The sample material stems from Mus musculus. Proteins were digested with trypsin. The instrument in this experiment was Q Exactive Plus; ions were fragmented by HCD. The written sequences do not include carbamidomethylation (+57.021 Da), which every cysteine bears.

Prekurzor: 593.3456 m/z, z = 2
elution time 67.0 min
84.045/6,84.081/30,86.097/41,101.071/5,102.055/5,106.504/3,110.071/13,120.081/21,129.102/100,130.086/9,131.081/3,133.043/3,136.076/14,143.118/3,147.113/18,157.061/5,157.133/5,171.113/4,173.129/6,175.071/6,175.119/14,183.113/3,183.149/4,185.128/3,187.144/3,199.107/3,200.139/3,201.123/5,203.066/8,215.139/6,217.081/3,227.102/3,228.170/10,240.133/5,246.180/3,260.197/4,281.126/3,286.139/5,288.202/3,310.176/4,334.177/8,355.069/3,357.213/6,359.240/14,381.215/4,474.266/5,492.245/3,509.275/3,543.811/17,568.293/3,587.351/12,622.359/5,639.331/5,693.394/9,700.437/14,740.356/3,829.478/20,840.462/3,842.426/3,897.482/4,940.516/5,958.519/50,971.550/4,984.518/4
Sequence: VKEEIIDAIR - 99%
Modifications: none; Monoisotopic mass: 1184.6765 Da; Explained intensity: 42%; Cleavages seen: 9 of 9; Precursor neutral mass: 1184.677 Da
Labelled peaks:
* 84.05 = imm. E-H2O
* 84.08 = imm. K-NH3
* 86.10 = imm. L/I
* 102.06 = imm. E
* 175.12 = y1
* 228.17 = b2
* 288.20 = y2
* 357.21 = b3
* 359.24 = y3
* 474.27 = y4
* 543.81 = y9(2+)
* 587.35 = y5
* 700.44 = y6
* 829.48 = y7
* 940.52 = y8-H2O
* 958.52 = y8